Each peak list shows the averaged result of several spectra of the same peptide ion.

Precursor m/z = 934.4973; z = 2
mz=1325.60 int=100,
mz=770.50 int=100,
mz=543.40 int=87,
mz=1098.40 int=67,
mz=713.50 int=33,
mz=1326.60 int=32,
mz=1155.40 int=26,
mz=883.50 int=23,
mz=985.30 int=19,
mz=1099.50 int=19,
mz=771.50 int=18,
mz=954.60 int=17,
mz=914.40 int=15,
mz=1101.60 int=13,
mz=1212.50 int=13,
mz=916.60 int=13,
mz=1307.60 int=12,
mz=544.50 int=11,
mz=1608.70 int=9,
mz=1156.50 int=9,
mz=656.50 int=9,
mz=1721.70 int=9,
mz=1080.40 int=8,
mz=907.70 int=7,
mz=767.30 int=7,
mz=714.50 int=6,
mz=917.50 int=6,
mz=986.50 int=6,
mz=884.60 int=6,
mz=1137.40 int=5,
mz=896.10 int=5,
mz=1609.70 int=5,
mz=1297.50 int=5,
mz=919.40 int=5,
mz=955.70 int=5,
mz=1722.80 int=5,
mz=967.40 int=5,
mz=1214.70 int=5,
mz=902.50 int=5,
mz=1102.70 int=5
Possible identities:
1. YVM(ox)EDLFAIGGIPSVLK, very high, 99%
Modified residues: oxidation on M3 | Theoretical neutral mass: 1866.9801 Da | Matched intensity: 94% | Bond coverage: 10 of 16 | Source protein: Dihydroxy-acid dehydratase, mitochondrial (SPAC17G8.06c, Q10318) | Species: Schizosaccharomyces pombe
Peak identities: 543.40 [y5]; 656.50 [y6]; 713.50 [y7]; 770.50 [y8]; 883.50 [y9]; 954.60 [y10]; 1101.60 [y11]; 1214.70 [y12]; 767.30 [b6]; 914.40 [b7]; 985.30 [b8]; 1098.40 [b9]; 1155.40 [b10]; 1212.50 [b11]; 1325.60 [b12]; 1608.70 [b15]; 1721.70 [b16]; 967.40 [b8-H2O]; 1080.40 [b9-H2O]; 1137.40 [b10-H2O]; 1307.60 [b12-H2O]; 1297.50 [a12]; 544.50 [y5 iso1]; 714.50 [y7 iso1]; 771.50 [y8 iso1]; 884.60 [y9 iso1]; 955.70 [y10 iso1]; 1099.50 [b9 iso1]; 1102.70 [y11 iso1]; 1156.50 [b10 iso1]; 1326.60 [b12 iso1]; 1609.70 [b15 iso1]; 1722.80 [b16 iso1]

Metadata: Source species: Schizosaccharomyces pombe. Fragmentation used: CID. MS2 resolution: low (0.5 m/z tolerance).